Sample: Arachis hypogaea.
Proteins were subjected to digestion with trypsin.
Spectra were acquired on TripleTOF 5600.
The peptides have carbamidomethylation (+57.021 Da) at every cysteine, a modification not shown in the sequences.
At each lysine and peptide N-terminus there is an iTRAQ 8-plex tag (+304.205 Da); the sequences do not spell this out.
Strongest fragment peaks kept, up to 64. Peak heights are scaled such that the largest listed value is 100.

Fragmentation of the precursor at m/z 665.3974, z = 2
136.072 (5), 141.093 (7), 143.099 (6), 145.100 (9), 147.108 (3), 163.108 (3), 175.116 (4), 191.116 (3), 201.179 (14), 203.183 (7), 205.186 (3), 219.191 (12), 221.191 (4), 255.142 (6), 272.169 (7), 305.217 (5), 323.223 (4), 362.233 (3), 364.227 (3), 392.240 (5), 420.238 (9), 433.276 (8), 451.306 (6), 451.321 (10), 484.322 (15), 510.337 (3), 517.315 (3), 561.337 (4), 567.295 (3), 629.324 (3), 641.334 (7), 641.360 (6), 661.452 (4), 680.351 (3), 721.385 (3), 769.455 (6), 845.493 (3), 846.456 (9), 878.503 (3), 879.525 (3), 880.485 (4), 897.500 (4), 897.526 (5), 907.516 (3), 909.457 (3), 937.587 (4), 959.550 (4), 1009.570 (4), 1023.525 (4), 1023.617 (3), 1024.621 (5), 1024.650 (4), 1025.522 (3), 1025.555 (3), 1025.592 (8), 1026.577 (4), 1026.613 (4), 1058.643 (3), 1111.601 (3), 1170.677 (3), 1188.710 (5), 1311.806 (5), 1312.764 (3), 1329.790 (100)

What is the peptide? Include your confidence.
QQGLDIVPR
Reliability: near certain, 99%
Other candidates: nothing close

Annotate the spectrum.
484.322 = y4 | 846.456 = b5 | 433.276 = b1 | 272.169 = y2 | 255.142 = y2-NH3 | 769.455 = y7 | 897.526 = y8 | 175.116 = y1 | 959.550 = b6 | 880.485 = y8-NH3 | 561.337 = b2

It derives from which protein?
Sucrose synthase (Ahy_A01g001757, A0A445EPP4), residues 323 to 331; number of other genes with the same peptide: 1.

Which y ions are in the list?
y1, y2, y4, y7 and y8.

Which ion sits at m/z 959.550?
The signal at m/z 959.550 is annotated b6: the first 6 residues (QQGLDI), charge 1+.